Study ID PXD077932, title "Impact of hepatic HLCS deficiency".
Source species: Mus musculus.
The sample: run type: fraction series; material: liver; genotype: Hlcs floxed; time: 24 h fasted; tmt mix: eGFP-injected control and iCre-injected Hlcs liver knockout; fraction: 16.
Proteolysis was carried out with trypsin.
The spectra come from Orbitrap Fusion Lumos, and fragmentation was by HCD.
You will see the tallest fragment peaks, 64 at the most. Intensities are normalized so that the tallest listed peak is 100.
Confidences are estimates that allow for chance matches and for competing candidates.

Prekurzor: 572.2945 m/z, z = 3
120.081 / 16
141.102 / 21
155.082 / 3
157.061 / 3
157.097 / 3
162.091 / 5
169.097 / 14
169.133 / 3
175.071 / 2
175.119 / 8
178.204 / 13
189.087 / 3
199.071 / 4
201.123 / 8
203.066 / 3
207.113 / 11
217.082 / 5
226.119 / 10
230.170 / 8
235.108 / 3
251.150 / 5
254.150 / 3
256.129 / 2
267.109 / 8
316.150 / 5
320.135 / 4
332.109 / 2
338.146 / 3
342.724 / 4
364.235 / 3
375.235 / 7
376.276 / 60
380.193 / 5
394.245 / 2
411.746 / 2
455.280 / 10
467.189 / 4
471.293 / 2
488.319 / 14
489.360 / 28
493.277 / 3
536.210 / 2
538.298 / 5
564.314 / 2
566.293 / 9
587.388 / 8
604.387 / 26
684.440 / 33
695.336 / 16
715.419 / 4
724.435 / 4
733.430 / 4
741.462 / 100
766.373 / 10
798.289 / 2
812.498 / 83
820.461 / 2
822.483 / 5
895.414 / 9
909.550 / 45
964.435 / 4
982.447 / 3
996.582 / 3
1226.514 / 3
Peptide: SDILHEAESEDLK(+229.16) (99%)
Mods: a TMT 6/10/11-plex tag on K13
Intensity explained: 32%
Bonds covered: 10 of 12
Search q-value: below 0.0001
Source protein: Enoyl-CoA hydratase domain-containing protein 3, mitochondrial (Echdc3, Q9D7J9)
Taxon: Mus musculus
Neutral mass: 1713.862 Da
Peak assignments: [(376.276, "y1"), (489.360, "y2"), (604.387, "y3"), (733.430, "y4"), (820.461, "y5"), (203.066, "b2"), (316.150, "b3"), (566.293, "b5"), (695.336, "b6"), (766.373, "b7"), (895.414, "b8"), (982.447, "b9"), (1226.514, "b11"), (715.419, "y4-H2O"), (964.435, "b9-H2O"), (175.071, "a2"), (538.298, "a5"), (320.135, "internal HEA-H2O"), (332.109, "internal SED"), (338.146, "internal HEA"), (364.235, "internal ILH"), (380.193, "internal LHE"), (467.189, "internal HEAE"), (493.277, "internal ILHE"), (230.170, "cleaved tag")]